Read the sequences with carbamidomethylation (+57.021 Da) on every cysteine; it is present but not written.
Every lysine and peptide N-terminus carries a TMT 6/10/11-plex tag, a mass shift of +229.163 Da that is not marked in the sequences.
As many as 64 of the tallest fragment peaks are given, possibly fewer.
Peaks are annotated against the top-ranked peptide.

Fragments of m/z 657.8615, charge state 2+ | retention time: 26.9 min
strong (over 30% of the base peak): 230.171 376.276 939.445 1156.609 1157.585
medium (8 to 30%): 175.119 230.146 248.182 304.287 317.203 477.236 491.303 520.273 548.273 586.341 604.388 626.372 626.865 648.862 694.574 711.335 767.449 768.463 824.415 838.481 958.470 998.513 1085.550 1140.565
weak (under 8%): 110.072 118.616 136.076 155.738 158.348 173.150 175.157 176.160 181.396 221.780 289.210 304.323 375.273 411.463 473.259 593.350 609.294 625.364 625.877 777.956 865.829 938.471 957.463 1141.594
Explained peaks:
  136.076 imm(Y)
  230.171 whole tag
  289.210 a1+
  317.203 b1+
  376.276 y1+
  477.236 b2+
  491.303 y2+
  520.273 a3+
  548.273 b3+
  604.388 y3+
  648.862 prec-H2O++
  711.335 b4+
  767.449 y4+
  824.415 b5+
  838.481 y5+
  939.445 b6+
  998.513 y6+
Candidate sequences:
1. SCAYLDK 0.99
Elemental formula: C52[13C]8H97N11[15N]2O17S
Share of listed intensity explained: 54%
Bond coverage: 6 of 6
Precursor neutral mass: 1313.708 Da
Residues the ladder does not order: none

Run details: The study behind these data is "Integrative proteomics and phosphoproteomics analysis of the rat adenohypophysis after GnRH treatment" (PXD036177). Material from Rattus norvegicus was analysed. Proteins were digested with trypsin. Instrument: Q Exactive HF; fragmentation: HCD.